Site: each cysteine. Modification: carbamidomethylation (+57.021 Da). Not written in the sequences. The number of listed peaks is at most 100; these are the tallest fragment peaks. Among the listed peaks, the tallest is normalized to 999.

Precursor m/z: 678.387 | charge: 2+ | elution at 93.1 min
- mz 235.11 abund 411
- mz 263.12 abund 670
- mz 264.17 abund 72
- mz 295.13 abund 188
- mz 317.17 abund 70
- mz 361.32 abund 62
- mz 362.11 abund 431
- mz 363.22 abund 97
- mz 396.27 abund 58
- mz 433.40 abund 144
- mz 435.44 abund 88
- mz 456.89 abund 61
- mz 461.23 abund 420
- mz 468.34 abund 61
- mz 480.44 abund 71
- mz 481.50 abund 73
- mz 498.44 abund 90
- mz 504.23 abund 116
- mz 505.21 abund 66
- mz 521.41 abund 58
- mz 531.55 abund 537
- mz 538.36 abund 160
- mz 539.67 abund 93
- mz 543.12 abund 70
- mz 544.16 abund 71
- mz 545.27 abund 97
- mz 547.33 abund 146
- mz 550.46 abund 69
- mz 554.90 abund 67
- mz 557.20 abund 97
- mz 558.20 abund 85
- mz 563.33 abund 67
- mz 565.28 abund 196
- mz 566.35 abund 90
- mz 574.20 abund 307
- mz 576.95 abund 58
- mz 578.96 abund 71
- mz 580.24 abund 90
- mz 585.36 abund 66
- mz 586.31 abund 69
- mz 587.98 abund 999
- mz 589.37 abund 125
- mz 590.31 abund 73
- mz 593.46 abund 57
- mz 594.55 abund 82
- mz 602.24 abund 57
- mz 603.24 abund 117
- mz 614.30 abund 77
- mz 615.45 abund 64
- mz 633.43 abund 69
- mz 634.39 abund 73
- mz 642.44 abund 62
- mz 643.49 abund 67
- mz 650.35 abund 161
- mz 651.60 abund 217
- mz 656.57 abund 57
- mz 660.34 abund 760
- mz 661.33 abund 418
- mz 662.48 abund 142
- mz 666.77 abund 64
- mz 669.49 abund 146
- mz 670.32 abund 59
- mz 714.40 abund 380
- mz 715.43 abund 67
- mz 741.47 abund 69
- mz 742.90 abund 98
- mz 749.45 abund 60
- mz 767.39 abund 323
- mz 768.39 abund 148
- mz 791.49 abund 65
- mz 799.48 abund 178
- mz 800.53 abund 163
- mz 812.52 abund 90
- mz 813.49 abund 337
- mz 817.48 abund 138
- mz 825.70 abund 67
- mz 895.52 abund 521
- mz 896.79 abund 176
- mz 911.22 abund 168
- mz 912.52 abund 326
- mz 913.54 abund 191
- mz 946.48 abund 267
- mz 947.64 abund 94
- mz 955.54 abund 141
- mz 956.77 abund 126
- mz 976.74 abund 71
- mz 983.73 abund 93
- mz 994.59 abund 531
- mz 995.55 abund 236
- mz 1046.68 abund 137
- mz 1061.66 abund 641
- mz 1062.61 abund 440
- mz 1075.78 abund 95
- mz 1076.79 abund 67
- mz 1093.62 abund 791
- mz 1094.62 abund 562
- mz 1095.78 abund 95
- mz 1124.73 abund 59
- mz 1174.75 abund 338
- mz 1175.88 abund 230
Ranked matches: {"YVVVKPIFDLY": "99%"}
Elemental formula: C69H102N12O16 | Monoisotopic mass: 1354.7537 Da | Matched intensity: 49% | Backbone bonds with an ion: 8 of 10 | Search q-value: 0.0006 | From protein: Alkaline phosphatase (MXAN_1389, Q1DCH7) | Location: 505-515 | Measured neutral mass: 1354.759 Da | Peptide ends: one end was not made by the enzyme | Residues whose order the peaks leave open: Y1-V2, P6-I7
Explained peaks: 295.13 = y2, 557.20 = y4, 767.39 = y6, 895.52 = y7, 994.59 = y8, 1093.62 = y9, 547.33 = y9(2+), 263.12 = b2, 362.11 = b3, 461.23 = b4, 589.37 = b5, 799.48 = b7, 946.48 = b8, 1061.66 = b9, 1174.75 = b10, 749.45 = y6-H2O, 235.11 = a2, 587.98 = b10(2+) or y10-H2O(2+), 363.22 = b3+i, 768.39 = y6+i, 947.64 = b8+i, 995.55 = y8+i, 1062.61 = b9+i, 1094.62 = y9+i, 1175.88 = b10+i

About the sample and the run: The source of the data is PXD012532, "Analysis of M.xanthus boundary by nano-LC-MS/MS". The material is from Myxococcus xanthus DK 1622. Conditions of this sample: strain: DK1622; material: colony cells from interaction zone; medium: CTT agar (1.5%); pairing: wild type with wild type (non-boundary); genotype: wild type. Protease used: trypsin. Spectra from LTQ Orbitrap Velos, fragmentation method CID. The fragment scans are low resolution (about ±0.5 m/z).